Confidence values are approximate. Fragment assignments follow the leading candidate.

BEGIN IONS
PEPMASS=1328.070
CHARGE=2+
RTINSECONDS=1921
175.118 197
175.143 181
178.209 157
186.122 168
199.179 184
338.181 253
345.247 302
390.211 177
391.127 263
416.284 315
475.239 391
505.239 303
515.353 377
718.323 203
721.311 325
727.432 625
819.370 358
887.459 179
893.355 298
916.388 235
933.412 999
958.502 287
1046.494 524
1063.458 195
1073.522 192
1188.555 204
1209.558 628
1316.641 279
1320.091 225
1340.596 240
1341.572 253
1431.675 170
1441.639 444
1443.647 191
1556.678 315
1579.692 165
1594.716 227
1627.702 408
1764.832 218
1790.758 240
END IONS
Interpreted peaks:
ion	m/z
y1	175.118
a2	199.179
y2	338.181
int(NEM[Oxidation])	391.127
y3	475.239
y5	718.323
y6	819.370
y7-NH3	916.388
y7	933.412
y8	1046.494
y9	1209.558
y10	1340.596
y11	1441.639
y12	1556.678
y13	1627.702
y14	1790.758
Sequences that fit:
1. ILNEM[Oxidation]M[Oxidation]TYADTMYINTNEHYR, probability 99%
PTMs: oxidation on M5 and oxidation on M6 | Molecular formula: C113H171N29O39S3 | Backbone bonds with an ion: 13 of 20 | Protein's organism: Flavobacterium johnsoniae | Precursor neutral mass: 2654.125 Da

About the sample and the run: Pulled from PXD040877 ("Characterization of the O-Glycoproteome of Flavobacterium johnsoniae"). Sample origin: Flavobacterium johnsoniae UW101. Experimental condition: strain: UW101; material: soluble fraction; extract: SDS-PAGE gel bands, trypsin digest. The protein sample was treated with trypsin for digestion. The spectra were recorded on Orbitrap Fusion Lumos.